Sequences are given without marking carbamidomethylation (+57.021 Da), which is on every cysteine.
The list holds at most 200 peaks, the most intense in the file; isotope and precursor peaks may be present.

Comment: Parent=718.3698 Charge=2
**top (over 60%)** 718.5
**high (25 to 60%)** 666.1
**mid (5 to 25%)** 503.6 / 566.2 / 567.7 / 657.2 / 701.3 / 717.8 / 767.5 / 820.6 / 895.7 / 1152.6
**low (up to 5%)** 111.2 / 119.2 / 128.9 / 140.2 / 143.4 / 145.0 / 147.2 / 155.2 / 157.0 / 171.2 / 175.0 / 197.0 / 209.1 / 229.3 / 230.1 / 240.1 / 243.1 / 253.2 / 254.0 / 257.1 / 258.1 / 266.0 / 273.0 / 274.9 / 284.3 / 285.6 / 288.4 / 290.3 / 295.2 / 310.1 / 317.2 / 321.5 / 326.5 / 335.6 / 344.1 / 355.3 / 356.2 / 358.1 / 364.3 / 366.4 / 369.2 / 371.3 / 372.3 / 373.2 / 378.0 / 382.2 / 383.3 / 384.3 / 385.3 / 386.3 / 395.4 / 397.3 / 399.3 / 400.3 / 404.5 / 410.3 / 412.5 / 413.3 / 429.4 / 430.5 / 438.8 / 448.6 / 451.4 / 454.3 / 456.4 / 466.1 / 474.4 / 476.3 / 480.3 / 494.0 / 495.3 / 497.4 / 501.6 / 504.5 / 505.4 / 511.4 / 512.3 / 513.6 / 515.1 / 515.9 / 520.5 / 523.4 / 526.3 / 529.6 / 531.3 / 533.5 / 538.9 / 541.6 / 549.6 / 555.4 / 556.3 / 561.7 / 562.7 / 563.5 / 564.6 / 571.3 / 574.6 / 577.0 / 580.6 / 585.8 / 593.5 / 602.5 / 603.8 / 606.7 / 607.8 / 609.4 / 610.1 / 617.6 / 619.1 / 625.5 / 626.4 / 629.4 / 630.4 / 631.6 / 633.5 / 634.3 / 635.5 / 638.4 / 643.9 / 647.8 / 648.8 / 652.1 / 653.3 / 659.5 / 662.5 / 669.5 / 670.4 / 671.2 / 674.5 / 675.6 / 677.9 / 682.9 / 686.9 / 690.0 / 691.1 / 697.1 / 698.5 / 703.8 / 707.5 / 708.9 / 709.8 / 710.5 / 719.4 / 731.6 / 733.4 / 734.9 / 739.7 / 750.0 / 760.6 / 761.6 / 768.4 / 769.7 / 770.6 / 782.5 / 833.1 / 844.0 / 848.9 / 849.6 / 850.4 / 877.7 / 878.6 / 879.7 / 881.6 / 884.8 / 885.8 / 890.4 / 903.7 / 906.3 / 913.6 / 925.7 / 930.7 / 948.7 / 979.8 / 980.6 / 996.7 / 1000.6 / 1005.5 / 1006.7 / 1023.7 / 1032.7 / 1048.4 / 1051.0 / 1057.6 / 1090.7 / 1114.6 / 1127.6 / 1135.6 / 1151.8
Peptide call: GLIEQQPHESAAR
How sure: 0.99
Calculated monoisotopic mass: 1434.7215 Da
Matched intensity: 13%
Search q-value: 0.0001
Order taken from the database: G1-L2, P7-H8, E9-S10, A11-R13
Peak assignments: {"171.2": "b2", "284.3": "b3", "317.2": "y3", "395.4": "b4-H2O", "413.3": "b4", "503.6": "y9-H2O++", "533.5": "y5", "669.5": "b6", "767.5": "y7", "768.4": "y7 iso1", "895.7": "y8", "1023.7": "y9", "1152.6": "y10"}

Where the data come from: The material is from Methylorubrum extorquens PA1. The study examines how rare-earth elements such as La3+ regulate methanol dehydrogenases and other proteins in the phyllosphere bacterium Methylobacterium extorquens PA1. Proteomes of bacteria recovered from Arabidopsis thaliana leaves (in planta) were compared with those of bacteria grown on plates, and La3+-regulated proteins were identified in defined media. Sample details: strain: PA1; material: bacterial cells. Digestion enzyme: trypsin. Instrument: Orbitrap Fusion; fragmentation: HCD. The fragment scans are low resolution (about ±0.5 m/z).